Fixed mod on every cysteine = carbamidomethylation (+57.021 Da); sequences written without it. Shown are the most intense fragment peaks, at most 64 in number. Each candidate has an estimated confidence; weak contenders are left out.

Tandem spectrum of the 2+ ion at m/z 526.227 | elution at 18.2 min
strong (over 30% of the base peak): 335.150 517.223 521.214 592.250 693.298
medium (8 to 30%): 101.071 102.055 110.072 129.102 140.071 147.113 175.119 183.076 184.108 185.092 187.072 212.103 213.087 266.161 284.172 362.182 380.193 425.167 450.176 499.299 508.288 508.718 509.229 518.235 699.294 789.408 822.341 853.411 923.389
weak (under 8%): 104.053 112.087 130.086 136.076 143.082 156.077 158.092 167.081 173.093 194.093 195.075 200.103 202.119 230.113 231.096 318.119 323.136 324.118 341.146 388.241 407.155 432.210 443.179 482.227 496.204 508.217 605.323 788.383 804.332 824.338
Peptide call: QTETAADCR
Confidence: very high
Not ruled out: none
Mods: only the fixed ones
Theoretical neutral mass: 1050.4400 Da
Explained intensity: 54%
Cleavages seen: 8 of 8
Protein: Zinc finger protein 217 (ZNF217, O75362)
Species: Homo sapiens
Marked peaks: 101.071: a1 | 102.055: immonium E | 112.087: immonium R-NH3 | 143.082: int AA | 158.092: y1-NH3 | 173.093: int TA | 175.119: y1 | 187.072: int AD | 202.119: a2 | 212.103: b2-H2O | 213.087: b2-NH3 | 230.113: b2 | 231.096: int TE | 335.150: y2 | 341.146: b3-H2O | 443.179: b4-NH3 | 450.176: y3 | 517.223: precursor-H2O(2+) | 521.214: y4 | 592.250: y5 | 693.298: y6 | 699.294: b7-H2O | 804.332: y7-H2O | 822.341: y7 | 923.389: y8

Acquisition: The sample was sourced from Homo sapiens. The sample: material: cell line; strain: A2780CP70. The digestion used trypsin. The fragmentation method was HCD.